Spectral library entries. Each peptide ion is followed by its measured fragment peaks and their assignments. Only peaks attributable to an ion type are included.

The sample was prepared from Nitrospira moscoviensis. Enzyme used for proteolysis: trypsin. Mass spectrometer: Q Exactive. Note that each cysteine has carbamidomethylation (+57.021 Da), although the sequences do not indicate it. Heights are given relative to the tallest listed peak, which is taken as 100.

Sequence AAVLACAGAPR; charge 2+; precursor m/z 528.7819
702.331 100 y7+
242.148 78 b3+
86.097 75 Imm-L/I
631.292 62 y6+
815.417 56 y8+
143.081 42 b2+
255.144 37 y2-NH3+
471.264 31 y5+
175.119 23 y1+
272.171 20 y2+
400.227 20 y4+
185.164 19 internal VL-CO
115.087 17 a2+
213.159 14 internal VL
171.112 11 internal AV
185.128 9 internal LA
157.133 9 internal LA-CO
343.208 8 y3+
ID confidence: 0.99